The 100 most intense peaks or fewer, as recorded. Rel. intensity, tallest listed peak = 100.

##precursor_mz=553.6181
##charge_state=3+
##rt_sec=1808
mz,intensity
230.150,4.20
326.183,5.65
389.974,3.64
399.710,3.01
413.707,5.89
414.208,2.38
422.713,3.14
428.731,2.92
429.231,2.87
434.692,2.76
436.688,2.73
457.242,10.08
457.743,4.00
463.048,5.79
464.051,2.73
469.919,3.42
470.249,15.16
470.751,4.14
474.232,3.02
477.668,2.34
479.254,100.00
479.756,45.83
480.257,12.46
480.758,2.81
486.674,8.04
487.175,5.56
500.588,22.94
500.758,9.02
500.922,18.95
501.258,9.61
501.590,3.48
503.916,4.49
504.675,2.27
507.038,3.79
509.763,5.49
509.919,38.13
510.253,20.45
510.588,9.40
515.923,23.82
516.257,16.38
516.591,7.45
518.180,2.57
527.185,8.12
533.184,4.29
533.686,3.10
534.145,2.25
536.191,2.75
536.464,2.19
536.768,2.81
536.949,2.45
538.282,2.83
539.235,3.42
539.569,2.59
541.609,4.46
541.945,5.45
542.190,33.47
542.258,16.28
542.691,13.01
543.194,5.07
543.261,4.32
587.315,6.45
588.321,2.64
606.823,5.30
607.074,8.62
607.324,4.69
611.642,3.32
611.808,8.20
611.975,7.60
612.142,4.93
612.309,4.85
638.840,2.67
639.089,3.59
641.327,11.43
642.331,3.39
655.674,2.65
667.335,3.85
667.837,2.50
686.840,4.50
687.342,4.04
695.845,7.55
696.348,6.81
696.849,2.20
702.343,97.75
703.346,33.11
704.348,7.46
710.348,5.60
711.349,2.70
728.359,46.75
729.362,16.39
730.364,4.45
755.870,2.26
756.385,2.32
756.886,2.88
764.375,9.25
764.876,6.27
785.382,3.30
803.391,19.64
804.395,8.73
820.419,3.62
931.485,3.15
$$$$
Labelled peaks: {"230.150": "int. TK", "326.183": "y3", "428.731": "y8^2+", "429.231": "y8^2+ 13C", "457.242": "b8-H2O^2+", "457.743": "b8-H2O^2+ 13C", "470.249": "y9-H2O^2+", "470.751": "y9-H2O^2+ 13C", "474.232": "b4", "479.254": "y9^2+", "479.756": "y9^2+ 13C", "480.257": "y9^2+ 13C2", "480.758": "y9^2+ 13C3", "500.758": "b9-H2O^2+", "501.258": "b9-H2O^2+ 13C", "509.763": "b9^2+", "536.768": "y10^2+", "542.258": "y5", "543.261": "y5 13C", "587.315": "b5", "588.321": "b5 13C", "641.327": "y6", "642.331": "y6 13C", "667.335": "b12^2+", "667.837": "b12^2+ 13C", "686.840": "b13-H2O^2+", "687.342": "b13-H2O^2+ 13C", "695.845": "b13^2+", "696.348": "b13^2+ 13C", "696.849": "b13^2+ 13C2", "702.343": "b6", "703.346": "b6 13C", "704.348": "b6 13C2", "710.348": "y7-H2O", "711.349": "y7-H2O 13C", "728.359": "y7", "729.362": "y7 13C", "730.364": "y7 13C2", "764.375": "b14^2+", "764.876": "b14^2+ 13C", "785.382": "b7-H2O", "803.391": "b7", "804.395": "b7 13C", "931.485": "b8"}
Top hit: RETSLDTKSVSEGHL
Confidence: secure, 99%
Elemental formula: C68H115N21O27 | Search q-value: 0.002 | From protein: Glial fibrillary acidic protein (GFAP, P14136) | Taxon: Homo sapiens

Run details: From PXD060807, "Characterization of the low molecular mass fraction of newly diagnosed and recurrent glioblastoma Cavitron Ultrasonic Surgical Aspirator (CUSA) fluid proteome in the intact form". Sample origin: Homo sapiens. The sample: material: CUSA fluid from 5-ALA negative periphery; clinical group: newly diagnosed glioblastoma; extract: <10 kDa filtrate, intact peptides (FASP); pooling: pooled across patients. Take into account that no protease digestion was applied to these peptides. Spectra were acquired on LTQ Orbitrap Elite.